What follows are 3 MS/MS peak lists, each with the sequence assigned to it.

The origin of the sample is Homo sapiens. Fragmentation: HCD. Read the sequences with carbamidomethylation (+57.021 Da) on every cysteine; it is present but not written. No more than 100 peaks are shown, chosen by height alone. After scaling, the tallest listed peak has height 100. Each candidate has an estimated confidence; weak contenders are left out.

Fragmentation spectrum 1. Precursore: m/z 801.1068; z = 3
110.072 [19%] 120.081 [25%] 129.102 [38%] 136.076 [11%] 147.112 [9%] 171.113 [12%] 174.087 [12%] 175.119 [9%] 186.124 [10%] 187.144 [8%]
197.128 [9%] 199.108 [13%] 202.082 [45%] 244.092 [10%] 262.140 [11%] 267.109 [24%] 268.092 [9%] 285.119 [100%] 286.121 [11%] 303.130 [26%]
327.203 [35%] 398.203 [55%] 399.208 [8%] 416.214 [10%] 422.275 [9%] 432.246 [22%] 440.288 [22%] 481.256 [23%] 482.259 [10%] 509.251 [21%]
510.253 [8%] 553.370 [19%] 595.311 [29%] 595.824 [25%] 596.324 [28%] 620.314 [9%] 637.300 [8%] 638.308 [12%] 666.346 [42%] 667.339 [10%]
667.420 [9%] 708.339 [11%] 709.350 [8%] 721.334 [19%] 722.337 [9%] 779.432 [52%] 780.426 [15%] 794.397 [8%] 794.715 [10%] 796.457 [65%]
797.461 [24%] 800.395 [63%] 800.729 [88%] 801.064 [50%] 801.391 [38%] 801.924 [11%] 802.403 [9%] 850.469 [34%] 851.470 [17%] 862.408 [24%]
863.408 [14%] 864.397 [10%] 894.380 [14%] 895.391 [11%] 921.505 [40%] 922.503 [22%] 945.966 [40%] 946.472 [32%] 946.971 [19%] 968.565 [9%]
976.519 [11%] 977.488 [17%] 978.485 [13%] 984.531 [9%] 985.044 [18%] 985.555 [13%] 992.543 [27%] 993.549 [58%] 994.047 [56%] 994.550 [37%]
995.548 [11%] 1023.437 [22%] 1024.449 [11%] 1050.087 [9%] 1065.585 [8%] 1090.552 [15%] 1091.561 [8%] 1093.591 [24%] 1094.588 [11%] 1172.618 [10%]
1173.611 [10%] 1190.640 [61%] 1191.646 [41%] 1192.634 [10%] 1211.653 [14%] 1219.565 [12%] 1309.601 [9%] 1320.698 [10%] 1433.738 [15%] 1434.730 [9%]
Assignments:
147.112 y1 +K
262.140 y2 +D
432.246 y4 +GL
595.311 y5 +Y
666.346 y6 +A
779.432 y7 +I
850.469 y8 +A
921.505 y9 +A
992.543 y10 +A
1093.591 y11 +T
1190.640 y12 +P
595.824 y12++
1433.738 y14 +NE
968.565 b9
1211.653 b11 +NE
129.102 y1-H2O
1172.618 y12-H2O
1173.611 y12-NH3
1065.585 b10-NH3
976.519 b19-H2O++
327.203 internal LNV
136.076 Imm-Y
596.324 y12++ M+1
851.470 y8 M+1
922.503 y9 M+1
1094.588 y11 M+1
1191.646 y12 M+1
1434.730 y14 M+1
Peptide call: AGLNVMRIINEPTAAAIAYGLDK
Confidence: firm, 99%
PTMs: none
Molecular formula: C106H177N29O32S
Taxon: Homo sapiens
Neutral mass: 2400.299 Da

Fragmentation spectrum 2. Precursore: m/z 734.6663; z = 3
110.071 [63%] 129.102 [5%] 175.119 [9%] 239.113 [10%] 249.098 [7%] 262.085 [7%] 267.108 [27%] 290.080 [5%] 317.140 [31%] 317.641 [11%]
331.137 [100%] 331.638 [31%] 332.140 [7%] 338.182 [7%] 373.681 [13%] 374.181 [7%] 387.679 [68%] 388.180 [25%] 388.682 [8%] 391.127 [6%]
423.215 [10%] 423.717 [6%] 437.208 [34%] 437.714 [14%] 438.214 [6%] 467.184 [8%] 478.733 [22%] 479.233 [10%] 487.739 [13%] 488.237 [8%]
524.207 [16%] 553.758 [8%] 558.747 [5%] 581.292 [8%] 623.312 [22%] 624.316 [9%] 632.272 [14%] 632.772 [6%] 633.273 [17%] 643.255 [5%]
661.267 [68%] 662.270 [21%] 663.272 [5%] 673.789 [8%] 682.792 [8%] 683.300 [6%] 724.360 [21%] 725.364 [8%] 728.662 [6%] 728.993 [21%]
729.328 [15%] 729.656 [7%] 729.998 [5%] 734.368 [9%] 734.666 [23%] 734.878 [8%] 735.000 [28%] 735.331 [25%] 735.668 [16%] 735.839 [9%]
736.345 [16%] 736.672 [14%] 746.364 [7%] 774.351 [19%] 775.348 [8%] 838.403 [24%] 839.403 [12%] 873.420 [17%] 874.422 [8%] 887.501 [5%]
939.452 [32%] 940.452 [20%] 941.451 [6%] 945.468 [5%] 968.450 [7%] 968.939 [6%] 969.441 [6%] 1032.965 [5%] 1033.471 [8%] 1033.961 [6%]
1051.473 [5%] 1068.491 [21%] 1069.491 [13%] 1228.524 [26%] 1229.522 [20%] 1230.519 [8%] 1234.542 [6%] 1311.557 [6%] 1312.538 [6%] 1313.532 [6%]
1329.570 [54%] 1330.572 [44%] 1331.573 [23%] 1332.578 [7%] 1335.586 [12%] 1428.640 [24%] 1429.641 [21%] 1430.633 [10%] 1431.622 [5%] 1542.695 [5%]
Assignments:
175.119 y1 +R
338.182 y2 +Y
623.312 y5 +GEV
724.360 y6 +T
838.403 y7 +N
939.452 y8 +T
1068.491 y9 +E
1228.524 y10 +C
1329.570 y11 +T
1428.640 y12 +V
968.450 y17++
1032.965 y18++ +E
267.108 b2 +HE
467.184 b4 +AE
524.207 b5 +G
661.267 b6 +H
331.137 b6++
774.351 b7 +I
387.679 b7++
873.420 b8 +V
437.208 b8++
487.739 b9++ +T
632.272 b11++ +CE
682.792 b12++ +T
1051.473 y9-NH3
1311.557 y11-H2O
1312.538 y11-NH3
249.098 b2-H2O
643.255 b6-H2O
478.733 b9-H2O++
558.747 b10-H2O++
673.789 b12-H2O++
239.113 a2
633.273 a6
728.662 precursor-H2O+++
728.993 precursor-NH3+++
734.666 precursor+++
262.085 internal TC
290.080 internal CE
391.127 internal TCE
110.071 Imm-H
331.638 b6++ M+1
332.140 b6++ M+2
388.180 b7++ M+1
388.682 b7++ M+2
437.714 b8++ M+1
438.214 b8++ M+2
479.233 b9-H2O++ M+1
488.237 b9++ M+1
624.316 y5 M+1
632.772 b11++ M+1
662.270 b6 M+1
663.272 b6 M+2
725.364 y6 M+1
729.328 precursor-NH3+++ M+1
729.656 precursor-NH3+++ M+2
735.000 precursor+++ M+1
735.331 precursor+++ M+2
735.668 precursor+++ M+3
775.348 b7 M+1
839.403 y7 M+1
874.422 b8 M+1
940.452 y8 M+1
941.451 y8 M+2
1033.471 y18++ M+1
1069.491 y9 M+1
1229.522 y10 M+1
1230.519 y10 M+2
1313.532 y11-NH3 M+1
1330.572 y11 M+1
1331.573 y11 M+2
1332.578 y11 M+3
1429.641 y12 M+1
1430.633 y12 M+2
Peptide call: HEAEGHIVTCETNTGEVYR
Confidence: firm, 99%
PTMs: only the fixed ones
Molecular formula: C91H140N28O34S
Taxon: Homo sapiens
Neutral mass: 2200.977 Da

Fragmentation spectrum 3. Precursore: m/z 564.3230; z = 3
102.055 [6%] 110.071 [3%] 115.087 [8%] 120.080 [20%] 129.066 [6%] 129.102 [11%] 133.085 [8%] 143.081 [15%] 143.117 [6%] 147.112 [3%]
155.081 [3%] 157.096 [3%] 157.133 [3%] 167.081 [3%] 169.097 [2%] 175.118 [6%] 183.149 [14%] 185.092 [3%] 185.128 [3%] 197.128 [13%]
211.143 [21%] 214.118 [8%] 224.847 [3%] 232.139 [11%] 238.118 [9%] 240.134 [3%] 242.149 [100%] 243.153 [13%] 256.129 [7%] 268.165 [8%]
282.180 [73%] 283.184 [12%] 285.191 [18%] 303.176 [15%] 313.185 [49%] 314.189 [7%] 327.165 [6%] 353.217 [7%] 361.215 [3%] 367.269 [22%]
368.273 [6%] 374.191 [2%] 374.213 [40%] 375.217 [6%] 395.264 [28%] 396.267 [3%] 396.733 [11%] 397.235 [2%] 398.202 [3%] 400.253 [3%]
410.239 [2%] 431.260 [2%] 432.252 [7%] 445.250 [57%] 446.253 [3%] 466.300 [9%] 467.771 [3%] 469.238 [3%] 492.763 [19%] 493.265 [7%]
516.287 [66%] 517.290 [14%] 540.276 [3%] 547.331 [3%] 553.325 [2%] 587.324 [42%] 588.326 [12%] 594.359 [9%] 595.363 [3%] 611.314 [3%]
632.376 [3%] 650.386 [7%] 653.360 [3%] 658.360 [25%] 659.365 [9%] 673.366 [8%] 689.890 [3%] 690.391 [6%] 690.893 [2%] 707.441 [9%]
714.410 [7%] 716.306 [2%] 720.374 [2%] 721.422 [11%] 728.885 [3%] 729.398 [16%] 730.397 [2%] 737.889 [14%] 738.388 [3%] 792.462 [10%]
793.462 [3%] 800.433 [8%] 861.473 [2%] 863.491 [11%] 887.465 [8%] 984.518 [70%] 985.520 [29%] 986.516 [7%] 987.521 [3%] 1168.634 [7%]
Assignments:
175.118 y1 +R
232.139 y2 +G
303.176 y3 +A
374.213 y4 +A
445.250 y5 +A
516.287 y6 +A
587.324 y7 +A
658.360 y8 +A
729.398 y9 +A
800.433 y10 +A
887.465 y11 +S
984.518 y12 +P
492.763 y12++
1168.634 y14 +AI
689.890 y16++ +PL
129.066 b2 +GA
242.149 b3 +L
313.185 b4 +A
410.239 b5 +P
594.359 b7 +LA
707.441 b8 +I
285.191 a4
115.087 internal AA-CO
143.081 internal AA
157.096 internal PS-CO
157.133 internal AL-CO
167.081 internal PS-H2O
169.097 internal AP
183.149 internal PL-CO
185.092 internal PS
185.128 internal AL
211.143 internal PL
214.118 internal AAA
238.118 internal PSA-H2O
256.129 internal PSA
282.180 internal LAP
327.165 internal PSAA
353.217 internal ALAP
395.264 internal LAPL
398.202 internal PSAAA
469.238 internal PSAAAA
243.153 b3 M+1
283.184 internal LAP M+1
314.189 b4 M+1
375.217 y4 M+1
396.267 internal LAPL M+1
446.253 y5 M+1
493.265 y12++ M+1
517.290 y6 M+1
588.326 y7 M+1
595.363 b7 M+1
659.365 y8 M+1
730.397 y9 M+1
985.520 y12 M+1
986.516 y12 M+2
987.521 y12 M+3
Peptide call: GALAPLAIPSAAAAAAAAGR
Confidence: firm, 99%
PTMs: none
Molecular formula: C74H127N23O22
Taxon: Homo sapiens
Neutral mass: 1689.947 Da